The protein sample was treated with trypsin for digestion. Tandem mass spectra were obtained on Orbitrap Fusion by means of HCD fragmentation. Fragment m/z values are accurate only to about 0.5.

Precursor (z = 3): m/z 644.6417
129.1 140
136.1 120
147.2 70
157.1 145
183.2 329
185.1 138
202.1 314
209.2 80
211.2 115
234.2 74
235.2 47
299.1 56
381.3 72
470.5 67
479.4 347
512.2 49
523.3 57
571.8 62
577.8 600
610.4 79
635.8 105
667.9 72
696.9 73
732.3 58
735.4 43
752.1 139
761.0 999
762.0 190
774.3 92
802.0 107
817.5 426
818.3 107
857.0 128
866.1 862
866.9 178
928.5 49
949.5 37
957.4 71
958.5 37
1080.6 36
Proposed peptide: SNPLGEDFDYRKEFSK
Certainty: 0.99
Precursor mass error: -1.5 ppm
Intensity explained: 69%
Bonds covered: 9 of 15
Order not shown by the fragments: S1-N2, F8-E13
Annotation:
129.1: y1-18
136.1: Y immonium
147.2: y1
185.1: b2-17
202.1: b2
234.2: y2
299.1: b3
381.3: y3
479.4: b9-18^2 or y7^2
577.8: y14^3
610.4: y9^2
667.9: y10^2
732.3: y11^2
752.1: y12-18^2
761.0: y12^2
817.5: y13^2
857.0: y14-18^2
866.1: y14^2